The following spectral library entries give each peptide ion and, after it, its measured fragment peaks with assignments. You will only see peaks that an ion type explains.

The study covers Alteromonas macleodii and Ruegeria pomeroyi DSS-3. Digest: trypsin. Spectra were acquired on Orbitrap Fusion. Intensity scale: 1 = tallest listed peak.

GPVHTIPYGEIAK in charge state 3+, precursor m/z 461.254
777.414 <0.739> [y7]
680.360 <0.785> [y6]
605.340 <0.286> [b6]
587.330 <0.374> [b6-H2O]
517.298 <1.000> [y5]
492.257 <0.305> [b5]
474.246 <0.289> [b5-H2O]
447.186 <0.547> [internal PYGE]
391.208 <0.229> [b4]
389.210 <0.534> [y7++]
350.134 <0.364> [internal YGE]
331.234 <0.345> [y3]
300.155 <0.314> [internal GEI]
254.150 <0.261> [b3]
218.150 <0.548> [y2]
200.139 <0.253> [y2-H2O]
Reliability: 99%

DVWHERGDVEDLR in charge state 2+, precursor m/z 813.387
1338.571 <0.461> [b11]
1321.545 <0.039> [b11-NH3]
1223.545 <0.080> [b10]
1208.570 <0.017> [y10-NH3]
1072.509 <0.025> [y9-NH3 M+1]
1071.505 <0.022> [y9-NH3]
995.432 <0.100> [b8]
978.405 <0.016> [b8-NH3]
880.400 <0.024> [b7]
823.385 <0.019> [b6]
804.874 <0.083> [parent-NH3++]
804.382 <0.032> [parent-H2O++]
803.390 <0.027> [y7]
755.872 <0.126> [y12++]
697.823 <0.033> [y11-NH3++]
669.790 <0.033> [b11++]
667.283 <0.023> [b5]
631.341 <0.091> [y5]
604.783 <0.019> [y10-NH3++]
538.239 <0.024> [b4]
403.230 <0.036> [y3]
324.144 <0.016> [internal WH]
288.203 <1.000> [y2]
271.176 <0.036> [y2-NH3]
187.107 <0.022> [a2]
175.119 <0.147> [y1]
159.091 <0.058> [immonium W]
158.092 <0.024> [y1-NH3]
Reliability: 99%

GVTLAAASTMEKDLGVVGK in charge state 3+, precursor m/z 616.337
1334.697 <0.100> [y13]
1263.660 <0.179> [y12]
1176.623 <0.151> [y11]
1075.575 <0.222> [y10]
944.540 <0.196> [y9]
845.954 <0.133> [y17++]
815.497 <0.174> [y8]
795.431 <0.126> [y16++]
738.888 <0.647> [y15++]
703.370 <0.380> [y14++]
687.402 <0.172> [y7]
667.852 <0.241> [y13++]
632.333 <0.209> [y12++]
588.818 <0.091> [y11++]
572.376 <0.197> [y6]
513.303 <0.108> [b6]
459.292 <0.139> [y5]
424.256 <0.059> [b5-H2O]
385.207 <0.060> [internal DLGV]
357.213 <0.095> [internal KDL]
353.217 <0.142> [b4-H2O]
313.187 <0.049> [internal GVVG]
303.202 <0.473> [y3]
286.175 <0.188> [y3-NH3]
286.139 <0.092> [internal DLG]
258.144 <0.515> [b3]
256.165 <0.662> [internal LAA]
240.134 <0.548> [b3-H2O]
215.139 <0.365> [internal TL]
214.118 <0.133> [internal AAA]
204.134 <0.744> [y2]
197.128 <0.071> [internal TL-H2O]
187.144 <0.892> [internal TL-CO]
186.124 <0.112> [y2-H2O]
185.128 <0.919> [internal LA]
157.133 <1.000> [internal LA-CO]
157.097 <0.461> [b2]
Reliability: 99%